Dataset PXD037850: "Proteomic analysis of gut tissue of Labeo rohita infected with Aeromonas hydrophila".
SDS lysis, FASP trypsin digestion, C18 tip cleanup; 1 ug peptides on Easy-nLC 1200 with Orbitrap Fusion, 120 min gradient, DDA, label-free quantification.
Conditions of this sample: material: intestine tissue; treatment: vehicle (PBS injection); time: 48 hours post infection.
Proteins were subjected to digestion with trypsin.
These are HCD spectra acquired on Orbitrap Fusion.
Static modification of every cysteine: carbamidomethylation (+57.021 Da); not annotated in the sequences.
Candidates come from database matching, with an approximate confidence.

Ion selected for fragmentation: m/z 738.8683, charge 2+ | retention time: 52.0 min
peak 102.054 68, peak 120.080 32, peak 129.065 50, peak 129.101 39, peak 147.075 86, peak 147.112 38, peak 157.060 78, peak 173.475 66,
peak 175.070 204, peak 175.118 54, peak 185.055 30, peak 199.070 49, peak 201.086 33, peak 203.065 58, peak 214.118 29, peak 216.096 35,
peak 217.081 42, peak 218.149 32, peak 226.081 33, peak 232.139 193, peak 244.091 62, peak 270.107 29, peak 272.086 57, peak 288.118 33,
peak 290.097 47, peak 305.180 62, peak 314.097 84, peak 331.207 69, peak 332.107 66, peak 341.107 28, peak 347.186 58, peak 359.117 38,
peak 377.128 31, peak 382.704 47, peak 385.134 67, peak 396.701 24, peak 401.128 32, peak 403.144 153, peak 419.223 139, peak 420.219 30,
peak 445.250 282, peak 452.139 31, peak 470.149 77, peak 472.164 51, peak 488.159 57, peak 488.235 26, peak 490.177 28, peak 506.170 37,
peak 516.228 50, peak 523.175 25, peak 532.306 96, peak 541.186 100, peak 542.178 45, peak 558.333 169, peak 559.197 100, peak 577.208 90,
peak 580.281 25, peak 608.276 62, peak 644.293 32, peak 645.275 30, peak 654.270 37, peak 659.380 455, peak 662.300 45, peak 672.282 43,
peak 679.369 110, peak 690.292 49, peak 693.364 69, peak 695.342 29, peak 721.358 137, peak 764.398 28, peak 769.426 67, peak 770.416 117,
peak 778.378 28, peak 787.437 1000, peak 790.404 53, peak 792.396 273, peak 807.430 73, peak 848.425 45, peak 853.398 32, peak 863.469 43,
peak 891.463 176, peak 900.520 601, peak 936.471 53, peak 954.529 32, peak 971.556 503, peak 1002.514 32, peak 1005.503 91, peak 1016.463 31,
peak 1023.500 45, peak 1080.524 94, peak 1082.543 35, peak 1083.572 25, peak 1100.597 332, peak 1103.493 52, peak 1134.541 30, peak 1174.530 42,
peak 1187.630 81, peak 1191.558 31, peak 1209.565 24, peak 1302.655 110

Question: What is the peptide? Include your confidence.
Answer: SSN[+0.9840]SEAIQTINVGR
Estimated probability: 0.99

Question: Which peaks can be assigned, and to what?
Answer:
| m/z | ion |
|---|---|
| 102.05 | imm(E) |
| 147.08 | a2 |
| 157.06 | b2-H2O |
| 175.07 | b2 |
| 175.12 | y1 |
| 185.06 | internal SN[+0.9840]-H2O |
| 199.07 | internal SE-H2O |
| 201.09 | internal EA |
| 203.07 | internal SN[+0.9840] |
| 214.12 | internal NV |
| 217.08 | internal SE |
| 232.14 | y2 |
| 270.11 | internal SEA-H2O |
| 272.09 | b3-H2O |
| 288.12 | internal SEA |
| 290.10 | b3 |
| 314.10 | internal N[+0.9840]SE-H2O |
| 331.21 | y3 |
| 332.11 | internal N[+0.9840]SE |
| 359.12 | b4-H2O |
| 377.13 | b4 |
| 403.14 | internal N[+0.9840]SEA |
| 445.25 | y4 |
| 488.16 | b5-H2O |
| 506.17 | b5 |
| 558.33 | y5 |
| 559.20 | b6-H2O |
| 577.21 | b6 |
| 659.38 | y6 |
| 662.30 | a7 |
| 672.28 | b7-H2O |
| 690.29 | b7 |
| 695.34 | y13^2+ |
| 769.43 | y7-H2O |
| 770.42 | y7-NH3 |
| 787.44 | y7 |
| 900.52 | y8 |
| 954.53 | y9-NH3 |
| 971.56 | y9 |
| 1083.57 | y10-NH3 |
| 1100.60 | y10 |
| 1187.63 | y11 |
| 1302.66 | y12 |

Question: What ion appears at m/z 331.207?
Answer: That's y3 at m/z 331.207, in other words the last 3 residues (VGR), charge 1+.